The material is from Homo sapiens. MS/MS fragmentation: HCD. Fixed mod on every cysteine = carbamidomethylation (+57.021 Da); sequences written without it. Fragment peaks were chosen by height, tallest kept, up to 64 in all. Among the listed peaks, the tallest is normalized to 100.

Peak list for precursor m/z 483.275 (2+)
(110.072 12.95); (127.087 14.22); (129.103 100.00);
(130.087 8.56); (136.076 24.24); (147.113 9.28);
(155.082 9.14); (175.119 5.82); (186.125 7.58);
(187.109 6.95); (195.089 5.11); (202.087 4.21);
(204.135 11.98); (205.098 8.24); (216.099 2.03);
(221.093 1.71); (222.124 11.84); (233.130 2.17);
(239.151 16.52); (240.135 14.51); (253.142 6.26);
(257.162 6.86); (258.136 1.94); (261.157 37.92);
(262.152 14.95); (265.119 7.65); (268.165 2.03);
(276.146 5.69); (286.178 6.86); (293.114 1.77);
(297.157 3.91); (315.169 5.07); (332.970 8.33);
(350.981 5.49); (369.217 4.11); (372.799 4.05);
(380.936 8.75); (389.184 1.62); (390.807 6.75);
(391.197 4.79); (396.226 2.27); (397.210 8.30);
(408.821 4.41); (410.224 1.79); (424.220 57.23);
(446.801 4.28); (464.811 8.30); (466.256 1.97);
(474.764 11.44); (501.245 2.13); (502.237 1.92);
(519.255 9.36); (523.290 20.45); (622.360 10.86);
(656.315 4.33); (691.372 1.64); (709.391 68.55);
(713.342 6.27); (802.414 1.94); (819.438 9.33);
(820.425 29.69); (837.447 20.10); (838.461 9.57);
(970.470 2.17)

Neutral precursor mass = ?
First m/z − 1.00728, then × 2: 964.535 Da.

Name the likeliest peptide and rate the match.
* KQSVVYGGK (0.99)

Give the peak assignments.
129.103 → y1-H2O
130.087 → y1-NH3
136.076 → Y immonium
147.113 → y1
186.125 → y2-H2O
187.109 → y2-NH3
204.135 → y2
216.099 → internal QS
221.093 → internal YG
239.151 → b2-H2O
240.135 → b2-NH3
257.162 → b2
261.157 → y3
268.165 → internal SVV-H2O
286.178 → internal SVV
297.157 → internal QSV-H2O
315.169 → internal QSV
410.224 → b8++
424.220 → y4
474.764 → prec-NH3++
523.290 → y5
622.360 → y6
709.391 → y7
802.414 → b8-NH3
819.438 → b8
820.425 → y8-NH3
837.447 → y8